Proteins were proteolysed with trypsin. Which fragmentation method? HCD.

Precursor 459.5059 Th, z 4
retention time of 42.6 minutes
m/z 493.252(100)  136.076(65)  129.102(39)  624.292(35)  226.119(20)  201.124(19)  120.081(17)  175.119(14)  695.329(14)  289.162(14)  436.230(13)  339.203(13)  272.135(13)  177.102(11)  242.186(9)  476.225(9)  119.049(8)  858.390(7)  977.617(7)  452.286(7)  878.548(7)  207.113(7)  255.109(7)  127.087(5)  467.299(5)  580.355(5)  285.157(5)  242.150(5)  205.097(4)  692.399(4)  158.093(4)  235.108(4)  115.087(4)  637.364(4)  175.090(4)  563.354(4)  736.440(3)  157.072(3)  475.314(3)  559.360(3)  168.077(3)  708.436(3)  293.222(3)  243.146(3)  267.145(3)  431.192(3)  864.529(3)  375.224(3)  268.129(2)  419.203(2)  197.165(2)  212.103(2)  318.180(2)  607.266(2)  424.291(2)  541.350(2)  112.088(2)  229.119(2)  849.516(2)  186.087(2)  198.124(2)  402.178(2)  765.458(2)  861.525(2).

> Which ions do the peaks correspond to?
y4 at 493.252 | imm(Y) at 136.076 | y5 at 624.292 | internal PQ at 226.119 | imm(F) at 120.081 | y1 at 175.119 | y6 at 695.329 | y2 at 289.162 | y3 at 436.230 | internal PQL at 339.203 | y2-NH3 at 272.135 | internal GF-CO at 177.102 | b2 at 242.186 | y4-NH3 at 476.225 | y7 at 858.390 | b9 at 977.617 | internal PQLL at 452.286 | b8 at 878.548 | internal YA-CO at 207.113 | b4 at 467.299 | internal QGV at 285.157 | internal QL at 242.150 | internal GF at 205.097 | y1-NH3 at 158.093 | internal YA at 235.108 | internal PQLLQG at 637.364 | b5-NH3 at 563.354 | y3-NH3 at 419.203 | y5-NH3 at 607.266 | imm(R-NH3) at 112.088 | internal QG at 186.087 | internal PQ-CO at 198.124 | b8-NH3 at 861.525

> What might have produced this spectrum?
{"LKPQLLQGVYAMGFNR": 0.98}

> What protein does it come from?
ATP-dependent RNA helicase DDX19A (DDX19A, Q9NUU7), residues 98 to 113; it is shared, with other genes numbering 1.

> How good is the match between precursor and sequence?
The mass error is +1.2 ppm, as the calculated m/z is 459.5054.